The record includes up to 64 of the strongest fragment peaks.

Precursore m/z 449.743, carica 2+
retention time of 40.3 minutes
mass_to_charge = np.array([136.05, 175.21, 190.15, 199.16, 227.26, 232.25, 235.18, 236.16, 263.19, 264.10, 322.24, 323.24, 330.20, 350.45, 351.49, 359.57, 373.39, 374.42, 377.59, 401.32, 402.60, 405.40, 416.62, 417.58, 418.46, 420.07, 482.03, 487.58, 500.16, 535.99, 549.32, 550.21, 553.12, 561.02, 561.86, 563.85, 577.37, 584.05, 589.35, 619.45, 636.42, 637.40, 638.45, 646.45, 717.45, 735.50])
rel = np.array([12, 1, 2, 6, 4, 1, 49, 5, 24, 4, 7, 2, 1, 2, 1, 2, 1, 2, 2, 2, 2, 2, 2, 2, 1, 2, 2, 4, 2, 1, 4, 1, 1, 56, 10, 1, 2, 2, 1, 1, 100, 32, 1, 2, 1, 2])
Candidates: {"YVSNIFR": "98%"}
PTMs: none; Molecular formula: C42H63N11O11; Monoisotopic mass: 897.4709 Da; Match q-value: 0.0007; Source protein: Calicin (CCIN, F1ST87); Precursor neutral mass: 897.471 Da; Residues the ladder does not order: Y1-V2, S3-R7
Explained peaks: 235.18 (a2), 263.19 (b2), 636.42 (y5), 637.40 (y5 iso1)

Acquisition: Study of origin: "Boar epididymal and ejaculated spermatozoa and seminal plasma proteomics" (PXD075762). Sample species: Sus scrofa domesticus. Sample conditions: strain: Pietrain; material: ejaculated spermatozoa; health: mature fertile; fraction: gel band 3; extract: SDS extraction, SDS-PAGE in-gel tryptic digest. The proteins underwent trypsin digestion. Recorded with CID fragmentation (instrument: LTQ Orbitrap Velos). Fragment tolerance: 0.5 m/z.